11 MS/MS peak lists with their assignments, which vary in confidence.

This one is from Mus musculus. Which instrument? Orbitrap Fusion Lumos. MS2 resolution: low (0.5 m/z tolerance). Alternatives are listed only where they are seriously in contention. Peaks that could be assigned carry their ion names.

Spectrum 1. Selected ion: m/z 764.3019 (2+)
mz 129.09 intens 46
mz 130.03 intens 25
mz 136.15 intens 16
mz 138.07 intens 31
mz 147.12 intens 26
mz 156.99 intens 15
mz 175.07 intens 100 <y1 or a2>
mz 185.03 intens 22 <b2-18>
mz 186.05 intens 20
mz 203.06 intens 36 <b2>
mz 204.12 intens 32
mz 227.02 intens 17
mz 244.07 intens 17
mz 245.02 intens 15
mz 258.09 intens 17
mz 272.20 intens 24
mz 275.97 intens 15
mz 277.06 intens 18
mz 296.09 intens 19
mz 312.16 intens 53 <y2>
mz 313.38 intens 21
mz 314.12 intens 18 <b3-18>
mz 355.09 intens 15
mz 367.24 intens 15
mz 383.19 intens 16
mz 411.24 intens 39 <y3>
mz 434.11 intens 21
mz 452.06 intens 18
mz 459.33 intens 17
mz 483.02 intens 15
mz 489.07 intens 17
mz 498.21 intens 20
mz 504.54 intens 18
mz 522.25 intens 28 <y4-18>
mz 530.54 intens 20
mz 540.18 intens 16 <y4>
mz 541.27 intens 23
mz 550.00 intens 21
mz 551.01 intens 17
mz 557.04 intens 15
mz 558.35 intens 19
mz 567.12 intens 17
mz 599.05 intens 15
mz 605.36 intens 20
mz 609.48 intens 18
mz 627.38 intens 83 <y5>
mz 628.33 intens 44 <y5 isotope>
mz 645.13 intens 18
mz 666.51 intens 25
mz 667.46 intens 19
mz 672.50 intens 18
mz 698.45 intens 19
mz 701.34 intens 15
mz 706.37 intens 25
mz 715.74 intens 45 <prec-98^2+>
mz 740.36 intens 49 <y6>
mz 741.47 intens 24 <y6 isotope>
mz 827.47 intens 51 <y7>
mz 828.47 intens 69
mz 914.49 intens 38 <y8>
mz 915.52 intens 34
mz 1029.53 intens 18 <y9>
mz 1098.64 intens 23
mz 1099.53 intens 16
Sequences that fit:
#1 SDES[+79.9663]DSSLSEVHR | 0.98
Bond coverage: 9 of 12 | From protein: Kinesin-like protein KIF21A (Kif21a, Q9QXL2) | Measured neutral mass: 1526.589 Da

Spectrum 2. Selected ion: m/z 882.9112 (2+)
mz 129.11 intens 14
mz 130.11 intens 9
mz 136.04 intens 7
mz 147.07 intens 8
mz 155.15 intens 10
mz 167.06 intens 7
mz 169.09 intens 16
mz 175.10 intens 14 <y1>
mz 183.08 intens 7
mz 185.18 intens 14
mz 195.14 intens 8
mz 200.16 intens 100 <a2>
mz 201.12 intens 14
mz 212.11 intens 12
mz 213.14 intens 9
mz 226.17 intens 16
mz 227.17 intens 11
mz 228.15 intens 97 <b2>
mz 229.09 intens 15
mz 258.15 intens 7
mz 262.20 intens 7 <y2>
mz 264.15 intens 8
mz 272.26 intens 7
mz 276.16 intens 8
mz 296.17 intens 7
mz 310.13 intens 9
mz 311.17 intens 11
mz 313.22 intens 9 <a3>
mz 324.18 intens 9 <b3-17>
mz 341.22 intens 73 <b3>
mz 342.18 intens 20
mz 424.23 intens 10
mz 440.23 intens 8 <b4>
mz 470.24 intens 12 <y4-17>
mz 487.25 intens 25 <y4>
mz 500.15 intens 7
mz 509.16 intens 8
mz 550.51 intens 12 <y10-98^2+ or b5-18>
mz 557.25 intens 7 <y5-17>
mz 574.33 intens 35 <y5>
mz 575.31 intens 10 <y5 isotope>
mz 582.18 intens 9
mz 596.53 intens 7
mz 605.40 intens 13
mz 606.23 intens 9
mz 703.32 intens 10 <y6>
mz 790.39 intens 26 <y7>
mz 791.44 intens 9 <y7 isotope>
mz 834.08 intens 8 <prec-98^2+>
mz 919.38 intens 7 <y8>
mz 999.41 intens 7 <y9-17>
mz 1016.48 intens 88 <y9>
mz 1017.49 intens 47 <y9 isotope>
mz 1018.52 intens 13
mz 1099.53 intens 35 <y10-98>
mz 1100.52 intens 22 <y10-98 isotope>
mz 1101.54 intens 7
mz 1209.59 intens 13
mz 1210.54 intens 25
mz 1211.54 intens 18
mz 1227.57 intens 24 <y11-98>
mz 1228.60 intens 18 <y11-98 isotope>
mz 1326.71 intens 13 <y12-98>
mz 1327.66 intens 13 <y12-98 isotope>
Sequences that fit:
#1 NILVQT[+79.9663]PESESPQSR | 0.99
Bond coverage: 11 of 14 | From protein: E3 ubiquitin-protein ligase TRIM9 (Trim9, Q8C7M3) | Measured neutral mass: 1763.808 Da

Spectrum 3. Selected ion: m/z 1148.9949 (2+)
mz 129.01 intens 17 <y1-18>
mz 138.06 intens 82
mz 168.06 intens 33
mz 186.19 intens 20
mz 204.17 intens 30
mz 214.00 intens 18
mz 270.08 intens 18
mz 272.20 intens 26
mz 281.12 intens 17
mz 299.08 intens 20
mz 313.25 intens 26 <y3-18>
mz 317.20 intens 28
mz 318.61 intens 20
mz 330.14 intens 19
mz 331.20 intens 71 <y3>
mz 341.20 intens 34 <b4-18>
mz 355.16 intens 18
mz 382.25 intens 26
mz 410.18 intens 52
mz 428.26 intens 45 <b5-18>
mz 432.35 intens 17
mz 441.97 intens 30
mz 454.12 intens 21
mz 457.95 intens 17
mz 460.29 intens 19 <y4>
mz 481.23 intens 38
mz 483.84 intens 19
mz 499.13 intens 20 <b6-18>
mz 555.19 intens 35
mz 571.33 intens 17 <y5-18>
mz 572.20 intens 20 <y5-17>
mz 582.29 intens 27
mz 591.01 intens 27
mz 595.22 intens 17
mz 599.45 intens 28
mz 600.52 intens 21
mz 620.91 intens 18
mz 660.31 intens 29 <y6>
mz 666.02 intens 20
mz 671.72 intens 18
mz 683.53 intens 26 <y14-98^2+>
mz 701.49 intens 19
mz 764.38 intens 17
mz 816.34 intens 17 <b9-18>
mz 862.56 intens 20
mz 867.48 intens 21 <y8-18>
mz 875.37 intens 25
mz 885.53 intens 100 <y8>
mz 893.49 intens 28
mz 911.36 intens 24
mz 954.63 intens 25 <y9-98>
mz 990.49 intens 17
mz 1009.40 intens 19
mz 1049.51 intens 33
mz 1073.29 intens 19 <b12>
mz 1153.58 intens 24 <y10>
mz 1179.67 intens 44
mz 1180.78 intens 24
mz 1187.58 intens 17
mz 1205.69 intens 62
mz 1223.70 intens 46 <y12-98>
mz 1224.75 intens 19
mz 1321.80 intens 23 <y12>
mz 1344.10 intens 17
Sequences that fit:
#1 EGDGSATTDAAPATS[+79.9663]PKAEEPSK | 0.85
Bond coverage: 7 of 22 | From protein: Neuromodulin (Gap43, P06837) | Measured neutral mass: 2295.975 Da

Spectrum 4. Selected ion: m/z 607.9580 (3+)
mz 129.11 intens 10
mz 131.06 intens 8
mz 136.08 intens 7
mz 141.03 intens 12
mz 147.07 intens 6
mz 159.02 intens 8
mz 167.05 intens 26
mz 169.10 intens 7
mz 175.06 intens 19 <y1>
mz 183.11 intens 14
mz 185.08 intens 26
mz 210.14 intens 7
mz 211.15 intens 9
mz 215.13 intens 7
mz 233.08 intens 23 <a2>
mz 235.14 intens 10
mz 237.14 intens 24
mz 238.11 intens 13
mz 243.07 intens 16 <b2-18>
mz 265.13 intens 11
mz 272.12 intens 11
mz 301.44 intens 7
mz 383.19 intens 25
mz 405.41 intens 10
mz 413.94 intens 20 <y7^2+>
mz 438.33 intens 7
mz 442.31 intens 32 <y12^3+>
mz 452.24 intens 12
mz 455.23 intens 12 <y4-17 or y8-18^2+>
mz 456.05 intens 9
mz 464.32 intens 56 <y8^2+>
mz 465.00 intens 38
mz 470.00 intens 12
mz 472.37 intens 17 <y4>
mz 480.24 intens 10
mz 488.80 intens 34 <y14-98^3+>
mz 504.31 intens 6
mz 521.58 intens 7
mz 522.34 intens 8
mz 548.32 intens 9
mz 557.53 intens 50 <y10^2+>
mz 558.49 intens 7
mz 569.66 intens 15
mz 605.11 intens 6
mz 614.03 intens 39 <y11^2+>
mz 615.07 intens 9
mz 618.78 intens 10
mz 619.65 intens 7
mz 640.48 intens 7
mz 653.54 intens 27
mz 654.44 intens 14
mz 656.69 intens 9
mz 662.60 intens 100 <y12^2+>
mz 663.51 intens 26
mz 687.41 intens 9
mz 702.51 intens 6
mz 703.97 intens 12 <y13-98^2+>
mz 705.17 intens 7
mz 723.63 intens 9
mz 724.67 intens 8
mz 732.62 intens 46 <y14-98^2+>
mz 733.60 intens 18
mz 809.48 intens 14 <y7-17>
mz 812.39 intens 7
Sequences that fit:
#1 EMGT[+79.9663]PLADTPTRPVTR | 0.98
Bond coverage: 7 of 15 | From protein: Dihydropyrimidinase-related protein 5 (Dpysl5, Q9EQF6) | Measured neutral mass: 1820.852 Da

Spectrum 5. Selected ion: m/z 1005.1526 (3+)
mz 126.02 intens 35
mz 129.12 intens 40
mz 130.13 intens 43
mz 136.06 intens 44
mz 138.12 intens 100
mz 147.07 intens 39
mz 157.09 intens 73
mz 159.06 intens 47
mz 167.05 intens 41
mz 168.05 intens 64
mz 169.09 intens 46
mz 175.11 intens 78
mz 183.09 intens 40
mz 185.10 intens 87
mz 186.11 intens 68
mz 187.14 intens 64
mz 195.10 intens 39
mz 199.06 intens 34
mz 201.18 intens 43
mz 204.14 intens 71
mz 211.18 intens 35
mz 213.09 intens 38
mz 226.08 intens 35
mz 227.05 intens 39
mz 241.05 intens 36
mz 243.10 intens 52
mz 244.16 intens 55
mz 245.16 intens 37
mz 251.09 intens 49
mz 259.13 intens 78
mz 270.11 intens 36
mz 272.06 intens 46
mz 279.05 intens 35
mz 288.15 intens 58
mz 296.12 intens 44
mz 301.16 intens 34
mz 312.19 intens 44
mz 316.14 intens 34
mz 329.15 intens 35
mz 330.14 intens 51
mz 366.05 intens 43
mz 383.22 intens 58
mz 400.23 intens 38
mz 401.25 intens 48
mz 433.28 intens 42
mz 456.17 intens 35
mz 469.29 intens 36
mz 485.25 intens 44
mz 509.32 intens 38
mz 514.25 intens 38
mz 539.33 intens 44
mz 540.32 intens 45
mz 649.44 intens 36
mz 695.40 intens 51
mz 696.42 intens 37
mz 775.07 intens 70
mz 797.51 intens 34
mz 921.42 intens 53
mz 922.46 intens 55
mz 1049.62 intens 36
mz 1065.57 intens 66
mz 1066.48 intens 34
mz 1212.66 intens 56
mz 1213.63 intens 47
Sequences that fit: unassigned
Measured neutral mass: 3012.436 Da

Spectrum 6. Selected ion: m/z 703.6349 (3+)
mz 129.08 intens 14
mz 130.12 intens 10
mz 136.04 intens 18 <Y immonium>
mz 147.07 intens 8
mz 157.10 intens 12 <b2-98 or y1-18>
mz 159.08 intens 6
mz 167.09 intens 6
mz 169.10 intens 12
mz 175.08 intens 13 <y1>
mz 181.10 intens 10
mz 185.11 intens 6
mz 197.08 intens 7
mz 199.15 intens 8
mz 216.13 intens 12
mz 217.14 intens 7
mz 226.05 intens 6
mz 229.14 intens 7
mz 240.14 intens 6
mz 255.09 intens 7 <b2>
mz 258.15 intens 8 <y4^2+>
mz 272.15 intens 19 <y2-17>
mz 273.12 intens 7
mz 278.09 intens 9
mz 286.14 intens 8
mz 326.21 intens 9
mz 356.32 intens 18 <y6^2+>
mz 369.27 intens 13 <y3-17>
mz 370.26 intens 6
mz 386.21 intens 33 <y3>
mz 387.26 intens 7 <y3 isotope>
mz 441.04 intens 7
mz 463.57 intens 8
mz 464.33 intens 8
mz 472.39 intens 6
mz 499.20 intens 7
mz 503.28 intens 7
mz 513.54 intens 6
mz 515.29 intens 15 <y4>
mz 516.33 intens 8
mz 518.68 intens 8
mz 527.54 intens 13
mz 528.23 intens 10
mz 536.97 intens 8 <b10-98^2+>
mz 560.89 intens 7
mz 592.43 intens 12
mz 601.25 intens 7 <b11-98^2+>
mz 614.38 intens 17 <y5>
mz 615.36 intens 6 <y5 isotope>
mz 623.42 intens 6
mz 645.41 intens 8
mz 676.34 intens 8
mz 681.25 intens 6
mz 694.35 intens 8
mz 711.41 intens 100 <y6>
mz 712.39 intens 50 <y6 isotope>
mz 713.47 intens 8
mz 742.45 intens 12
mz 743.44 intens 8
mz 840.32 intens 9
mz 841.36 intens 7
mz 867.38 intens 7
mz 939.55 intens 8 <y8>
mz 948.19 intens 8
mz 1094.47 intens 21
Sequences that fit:
#1 SS[+79.9663]PSTDHYSQEVPVEPNR | 0.75
#2 S[+79.9663]SPSTDHYSQEVPVEPNR | 0.10
#3 SSPSTDHYS[+79.9663]QEVPVEPNR | 0.10
These differ only in where the modification sits.
From protein: Protein Shroom2 (Shroom2, A2ALU4) | Measured neutral mass: 2107.883 Da

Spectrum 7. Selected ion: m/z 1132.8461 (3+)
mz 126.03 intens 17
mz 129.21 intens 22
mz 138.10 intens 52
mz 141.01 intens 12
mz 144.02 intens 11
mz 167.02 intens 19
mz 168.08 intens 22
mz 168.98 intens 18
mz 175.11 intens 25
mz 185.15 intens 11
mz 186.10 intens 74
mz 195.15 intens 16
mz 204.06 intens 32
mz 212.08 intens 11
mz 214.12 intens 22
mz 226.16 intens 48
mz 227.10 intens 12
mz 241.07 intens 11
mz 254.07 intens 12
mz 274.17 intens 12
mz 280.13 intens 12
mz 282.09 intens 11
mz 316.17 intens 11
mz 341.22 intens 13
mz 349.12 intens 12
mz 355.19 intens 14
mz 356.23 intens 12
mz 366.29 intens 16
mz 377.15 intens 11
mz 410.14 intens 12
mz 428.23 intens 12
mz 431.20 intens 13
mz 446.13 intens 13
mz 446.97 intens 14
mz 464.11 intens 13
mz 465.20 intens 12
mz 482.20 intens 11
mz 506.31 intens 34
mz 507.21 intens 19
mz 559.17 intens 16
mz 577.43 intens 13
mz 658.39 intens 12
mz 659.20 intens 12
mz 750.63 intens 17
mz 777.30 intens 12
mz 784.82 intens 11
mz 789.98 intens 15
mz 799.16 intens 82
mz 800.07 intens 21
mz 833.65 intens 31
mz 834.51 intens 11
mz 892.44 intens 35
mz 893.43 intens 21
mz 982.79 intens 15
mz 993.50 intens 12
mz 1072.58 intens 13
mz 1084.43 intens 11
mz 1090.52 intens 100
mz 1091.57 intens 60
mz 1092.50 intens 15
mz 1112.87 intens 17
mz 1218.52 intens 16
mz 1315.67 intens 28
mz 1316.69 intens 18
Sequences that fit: no peptide assigned
Measured neutral mass: 3395.516 Da

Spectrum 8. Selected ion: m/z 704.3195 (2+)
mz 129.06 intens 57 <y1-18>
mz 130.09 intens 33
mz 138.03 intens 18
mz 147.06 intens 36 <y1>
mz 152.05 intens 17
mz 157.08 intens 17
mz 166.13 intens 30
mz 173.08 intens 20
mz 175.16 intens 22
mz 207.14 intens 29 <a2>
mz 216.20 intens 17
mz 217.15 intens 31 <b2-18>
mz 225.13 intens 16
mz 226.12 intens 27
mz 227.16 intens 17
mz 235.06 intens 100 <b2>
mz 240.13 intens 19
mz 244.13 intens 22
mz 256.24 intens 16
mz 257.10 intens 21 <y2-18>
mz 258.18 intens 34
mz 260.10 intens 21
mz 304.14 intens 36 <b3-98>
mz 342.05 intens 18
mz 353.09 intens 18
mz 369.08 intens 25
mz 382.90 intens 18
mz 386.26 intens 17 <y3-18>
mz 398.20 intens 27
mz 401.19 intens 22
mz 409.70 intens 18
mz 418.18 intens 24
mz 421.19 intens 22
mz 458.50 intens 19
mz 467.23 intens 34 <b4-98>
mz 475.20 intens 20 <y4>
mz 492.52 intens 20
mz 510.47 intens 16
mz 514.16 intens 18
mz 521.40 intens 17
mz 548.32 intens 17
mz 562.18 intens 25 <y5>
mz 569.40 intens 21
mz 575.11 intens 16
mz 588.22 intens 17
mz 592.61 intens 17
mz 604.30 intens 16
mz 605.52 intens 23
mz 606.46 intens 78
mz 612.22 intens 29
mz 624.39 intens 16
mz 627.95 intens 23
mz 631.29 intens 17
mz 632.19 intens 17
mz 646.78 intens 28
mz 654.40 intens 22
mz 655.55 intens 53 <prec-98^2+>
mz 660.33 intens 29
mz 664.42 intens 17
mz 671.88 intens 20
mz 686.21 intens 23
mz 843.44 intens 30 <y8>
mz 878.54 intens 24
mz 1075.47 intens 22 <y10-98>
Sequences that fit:
#1 PHS[+79.9663]YPALSAEQK | 0.98
Bond coverage: 5 of 11 | From protein: Fructose-bisphosphate aldolase C (Aldoc, P05063) | Measured neutral mass: 1406.624 Da

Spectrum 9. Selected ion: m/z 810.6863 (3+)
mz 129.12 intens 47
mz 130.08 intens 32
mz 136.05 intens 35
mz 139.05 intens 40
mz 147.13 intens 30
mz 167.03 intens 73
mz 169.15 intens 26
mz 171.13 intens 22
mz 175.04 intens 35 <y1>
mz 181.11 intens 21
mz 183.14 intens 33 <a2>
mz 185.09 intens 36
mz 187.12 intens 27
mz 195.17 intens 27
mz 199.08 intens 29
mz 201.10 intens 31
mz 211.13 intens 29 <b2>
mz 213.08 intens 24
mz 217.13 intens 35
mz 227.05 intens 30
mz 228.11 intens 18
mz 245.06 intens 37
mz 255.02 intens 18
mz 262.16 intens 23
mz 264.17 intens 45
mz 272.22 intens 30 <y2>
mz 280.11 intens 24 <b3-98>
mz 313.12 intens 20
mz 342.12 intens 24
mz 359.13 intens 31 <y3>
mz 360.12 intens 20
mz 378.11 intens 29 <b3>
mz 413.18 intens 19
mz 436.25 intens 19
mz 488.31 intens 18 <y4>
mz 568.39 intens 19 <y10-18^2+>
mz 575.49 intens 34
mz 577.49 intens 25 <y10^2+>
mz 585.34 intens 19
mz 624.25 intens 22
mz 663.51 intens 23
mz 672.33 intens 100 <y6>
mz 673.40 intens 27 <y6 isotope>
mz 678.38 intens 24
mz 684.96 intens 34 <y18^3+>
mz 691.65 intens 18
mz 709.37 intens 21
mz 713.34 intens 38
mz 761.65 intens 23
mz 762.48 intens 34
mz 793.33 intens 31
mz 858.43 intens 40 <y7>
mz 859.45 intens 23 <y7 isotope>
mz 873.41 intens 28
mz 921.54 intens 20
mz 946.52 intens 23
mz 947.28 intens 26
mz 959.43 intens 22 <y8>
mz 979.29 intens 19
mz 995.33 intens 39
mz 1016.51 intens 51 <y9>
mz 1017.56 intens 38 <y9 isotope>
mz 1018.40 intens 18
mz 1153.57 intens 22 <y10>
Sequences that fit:
#1 LPS[+79.9663]PPNTVDM[+15.9949]EHGTWPSESPR | 0.80
#2 LPSPPNT[+79.9663]VDM[+15.9949]EHGTWPSESPR | 0.20
These differ only in where the modification sits.
From protein: Protein prune homolog 2 (Prune2, Q52KR3) | Measured neutral mass: 2429.037 Da

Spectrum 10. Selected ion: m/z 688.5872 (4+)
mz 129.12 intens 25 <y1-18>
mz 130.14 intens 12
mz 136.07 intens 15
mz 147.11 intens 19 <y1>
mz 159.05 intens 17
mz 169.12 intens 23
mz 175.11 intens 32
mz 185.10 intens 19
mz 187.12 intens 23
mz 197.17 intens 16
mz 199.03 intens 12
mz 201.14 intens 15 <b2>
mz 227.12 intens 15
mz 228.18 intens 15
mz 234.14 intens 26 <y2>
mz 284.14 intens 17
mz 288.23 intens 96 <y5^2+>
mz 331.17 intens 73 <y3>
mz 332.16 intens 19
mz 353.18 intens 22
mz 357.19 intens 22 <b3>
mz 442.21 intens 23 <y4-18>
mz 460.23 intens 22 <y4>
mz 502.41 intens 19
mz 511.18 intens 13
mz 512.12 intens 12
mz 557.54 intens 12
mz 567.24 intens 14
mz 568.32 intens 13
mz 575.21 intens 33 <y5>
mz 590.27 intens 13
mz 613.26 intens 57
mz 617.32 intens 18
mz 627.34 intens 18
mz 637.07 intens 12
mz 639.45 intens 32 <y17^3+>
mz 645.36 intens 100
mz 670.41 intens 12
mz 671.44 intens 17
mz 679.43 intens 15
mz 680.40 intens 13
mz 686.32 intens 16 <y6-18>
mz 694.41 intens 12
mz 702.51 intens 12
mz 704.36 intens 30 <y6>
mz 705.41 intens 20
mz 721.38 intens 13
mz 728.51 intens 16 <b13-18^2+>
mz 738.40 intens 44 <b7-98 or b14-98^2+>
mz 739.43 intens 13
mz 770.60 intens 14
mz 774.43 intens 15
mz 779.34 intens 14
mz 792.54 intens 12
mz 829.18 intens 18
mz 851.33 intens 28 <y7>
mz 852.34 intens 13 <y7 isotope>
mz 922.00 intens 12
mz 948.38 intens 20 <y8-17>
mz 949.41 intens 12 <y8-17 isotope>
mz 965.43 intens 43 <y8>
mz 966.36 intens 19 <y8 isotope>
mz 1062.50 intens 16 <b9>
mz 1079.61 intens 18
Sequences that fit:
#1 VTRPNTS[+79.9663]PEKPVSVTINFEDEPSK | 0.70
#2 VTRPNT[+79.9663]SPEKPVSVTINFEDEPSK | 0.20
These differ only in where the modification sits.
From protein: Sodium bicarbonate cotransporter 3 (Slc4a7, Q8BTY2) | Measured neutral mass: 2750.320 Da

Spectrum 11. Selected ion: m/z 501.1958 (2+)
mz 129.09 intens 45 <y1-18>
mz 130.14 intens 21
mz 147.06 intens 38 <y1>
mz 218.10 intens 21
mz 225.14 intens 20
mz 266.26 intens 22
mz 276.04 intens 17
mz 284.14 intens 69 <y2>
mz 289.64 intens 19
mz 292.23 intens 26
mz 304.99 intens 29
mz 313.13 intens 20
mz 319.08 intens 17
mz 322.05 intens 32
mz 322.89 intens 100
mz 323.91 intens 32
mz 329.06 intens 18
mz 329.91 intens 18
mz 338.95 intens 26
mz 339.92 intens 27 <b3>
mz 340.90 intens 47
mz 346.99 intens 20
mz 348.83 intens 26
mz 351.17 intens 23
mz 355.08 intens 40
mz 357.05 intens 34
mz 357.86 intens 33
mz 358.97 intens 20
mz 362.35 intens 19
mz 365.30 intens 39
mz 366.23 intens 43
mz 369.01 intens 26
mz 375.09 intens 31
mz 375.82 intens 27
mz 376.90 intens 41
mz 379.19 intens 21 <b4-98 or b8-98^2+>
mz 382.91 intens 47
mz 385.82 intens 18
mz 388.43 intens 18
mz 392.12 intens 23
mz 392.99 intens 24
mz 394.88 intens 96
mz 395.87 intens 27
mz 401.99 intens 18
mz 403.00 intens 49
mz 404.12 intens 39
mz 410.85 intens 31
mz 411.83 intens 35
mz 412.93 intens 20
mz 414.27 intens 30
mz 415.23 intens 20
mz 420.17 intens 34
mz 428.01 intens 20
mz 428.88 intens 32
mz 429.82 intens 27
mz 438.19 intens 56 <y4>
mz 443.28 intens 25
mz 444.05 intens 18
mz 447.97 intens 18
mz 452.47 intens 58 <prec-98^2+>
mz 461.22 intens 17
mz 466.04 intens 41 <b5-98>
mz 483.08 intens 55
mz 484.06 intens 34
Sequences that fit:
#1 GDS[+79.9663]HSPGHK | 0.70
#2 GDSHS[+79.9663]PGHK | 0.30
These differ only in where the modification sits.
From protein: Serine/arginine repetitive matrix protein 2 (Srrm2, Q8BTI8) | Measured neutral mass: 1000.377 Da